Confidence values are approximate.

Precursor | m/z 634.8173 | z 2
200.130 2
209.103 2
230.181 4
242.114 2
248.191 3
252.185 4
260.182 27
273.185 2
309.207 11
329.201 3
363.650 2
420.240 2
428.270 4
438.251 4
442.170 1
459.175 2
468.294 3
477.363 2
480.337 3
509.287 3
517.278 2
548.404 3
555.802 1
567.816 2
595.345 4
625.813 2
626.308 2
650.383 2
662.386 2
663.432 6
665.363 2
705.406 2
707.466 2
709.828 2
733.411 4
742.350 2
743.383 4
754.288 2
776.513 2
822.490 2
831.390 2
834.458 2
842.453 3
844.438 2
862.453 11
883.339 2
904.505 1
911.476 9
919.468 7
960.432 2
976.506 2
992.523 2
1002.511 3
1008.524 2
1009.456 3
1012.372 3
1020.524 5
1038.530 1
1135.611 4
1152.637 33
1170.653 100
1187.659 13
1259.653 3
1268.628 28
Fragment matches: 252.19 (y2), 309.21 (y3), 438.25 (y4), 509.29 (y5), 743.38 (y7), 842.45 (y8), 1009.46 (y9), 260.18 (b2), 831.39 (b7), 960.43 (b8), 420.24 (y4-H2O), 911.48 (y9-H3PO4), 1008.52 (y10-H3PO4), 329.20 (b3-H3PO4), 428.27 (b4-H3PO4), 733.41 (b7-H3PO4), 862.45 (b8-H3PO4), 919.47 (b9-H3PO4), 1020.52 (b10-H3PO4), 625.81 (parent-H2O 2+), 626.31 (parent-NH3 2+), 1268.63 (parent)
Best match: R[+6.0201]PS[+79.9663]VSFAEGTK[+4.0251]
Certainty: 99%
Alternatives: -
Modified residues: a heavy SILAC label on R1, phosphorylation on S3 and a SILAC label on K11
Molecular formula: C45[13C]6H80[2H]4N15O20P
Calculated monoisotopic mass: 1267.6207 Da
Mass error: -0.5 ppm
Share of listed intensity explained: 37%
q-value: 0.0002
Protein: Scavenger receptor class F member 1 (SCARF1, Q14162)
Protein positions: 587-597
Species: Homo sapiens
Measured neutral mass: 1267.620 Da
Order taken from the database: R1-P2, S5-F6, T10-K11

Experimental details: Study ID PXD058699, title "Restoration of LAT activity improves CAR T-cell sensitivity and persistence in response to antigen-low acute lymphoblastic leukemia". This sample is of Homo sapiens origin. Enzyme: trypsin. What were the spectra measured on? Q Exactive HF-X. Fragment m/z values are singly charged equivalents where a charge could be assigned, and as recorded otherwise.